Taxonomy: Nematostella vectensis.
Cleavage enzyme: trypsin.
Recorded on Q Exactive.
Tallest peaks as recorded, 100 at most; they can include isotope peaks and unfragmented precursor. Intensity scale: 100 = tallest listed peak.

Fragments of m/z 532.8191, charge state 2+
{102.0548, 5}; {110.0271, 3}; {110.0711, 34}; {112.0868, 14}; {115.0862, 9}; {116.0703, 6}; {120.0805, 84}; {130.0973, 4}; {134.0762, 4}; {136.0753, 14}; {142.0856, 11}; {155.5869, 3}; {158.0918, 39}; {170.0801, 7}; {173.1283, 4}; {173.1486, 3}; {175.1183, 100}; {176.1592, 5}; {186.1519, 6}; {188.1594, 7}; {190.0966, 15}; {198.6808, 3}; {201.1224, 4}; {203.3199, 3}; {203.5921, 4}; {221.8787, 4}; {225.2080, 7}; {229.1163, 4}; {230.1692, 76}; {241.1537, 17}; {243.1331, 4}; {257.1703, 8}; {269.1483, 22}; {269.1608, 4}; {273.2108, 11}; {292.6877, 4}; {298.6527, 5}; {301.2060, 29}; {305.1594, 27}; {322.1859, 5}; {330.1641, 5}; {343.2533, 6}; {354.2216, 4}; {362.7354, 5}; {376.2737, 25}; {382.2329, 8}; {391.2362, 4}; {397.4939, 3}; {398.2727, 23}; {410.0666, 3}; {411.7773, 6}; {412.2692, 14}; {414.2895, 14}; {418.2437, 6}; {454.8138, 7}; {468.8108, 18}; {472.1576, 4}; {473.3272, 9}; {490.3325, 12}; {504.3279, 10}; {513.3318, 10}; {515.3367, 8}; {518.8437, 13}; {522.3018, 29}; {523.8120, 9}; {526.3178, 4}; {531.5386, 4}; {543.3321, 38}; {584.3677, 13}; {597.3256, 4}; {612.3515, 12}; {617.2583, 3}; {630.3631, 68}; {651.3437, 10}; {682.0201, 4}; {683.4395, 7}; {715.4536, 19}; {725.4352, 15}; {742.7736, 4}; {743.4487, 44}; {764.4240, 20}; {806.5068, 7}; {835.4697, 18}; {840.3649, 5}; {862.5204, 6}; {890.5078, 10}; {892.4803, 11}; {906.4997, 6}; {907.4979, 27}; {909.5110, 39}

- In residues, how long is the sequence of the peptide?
  It contains 7 residues.

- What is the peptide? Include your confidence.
    [TMT6plex]-LAESIFR: 0.95

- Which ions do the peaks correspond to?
  175.1183 y1, 322.1859 y2, 522.3018 y4, 651.3437 y5, 343.2533 b1, 414.2895 b2, 543.3321 b3, 630.3631 b4, 743.4487 b5, 890.5078 b6, 158.0918 y1-NH3, 305.1594 y2-NH3, 418.2437 y3-NH3, 612.3515 b4-H2O, 725.4352 b5-H2O, 515.3367 a3, 715.4536 a5, 862.5204 a6, 523.8120 prec-H2O++, 173.1283 internal SI-CO, 201.1224 internal SI, 330.1641 internal ESI, 102.0548 imm(E), 112.0868 imm(R-NH3), 120.0805 imm(F), 230.1692 tag ion

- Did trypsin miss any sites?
  Zero.

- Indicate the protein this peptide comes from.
  EF-hand domain-containing protein (NEMVEDRAFT_v1g235777, A7SPM7), residues 13 to 19.